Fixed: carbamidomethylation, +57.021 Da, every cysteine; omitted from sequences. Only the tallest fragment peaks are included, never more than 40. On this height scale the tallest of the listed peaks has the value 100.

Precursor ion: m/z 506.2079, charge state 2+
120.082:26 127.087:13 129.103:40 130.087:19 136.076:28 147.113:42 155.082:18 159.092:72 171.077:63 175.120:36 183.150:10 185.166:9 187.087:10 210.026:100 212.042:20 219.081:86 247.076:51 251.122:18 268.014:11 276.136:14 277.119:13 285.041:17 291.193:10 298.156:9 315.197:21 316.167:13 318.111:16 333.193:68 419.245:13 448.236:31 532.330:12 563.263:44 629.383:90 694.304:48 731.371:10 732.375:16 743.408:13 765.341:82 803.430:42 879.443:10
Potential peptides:
* DMAMDLCR - 99%
Mods: only the fixed ones
Elemental formula: C38H66N12O14S3
Theoretical neutral mass: 1010.3984 Da
Mass error: +2.9 ppm
Explained intensity: 31%
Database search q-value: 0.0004
Protein: Multifunctional procollagen lysine hydroxylase and glycosyltransferase LH3 (PLOD3, O60568)
Residues: 373-380
Stretches of unproven order: D1-M2, L6-C7
Peak annotations: y1 = 175.120, a2 = 219.081, b2 = 247.076, b3 = 318.111, y3 = 448.236, y4 = 563.263, y5 = 694.304, y6 = 765.341

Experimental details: Species: Homo sapiens. Sample details: strain: A375 melanoma cell line; material: cells; extract: streptavidin enrichment of biotinylated proteins. Enzyme: trypsin. Recorded with HCD fragmentation (instrument: Q Exactive).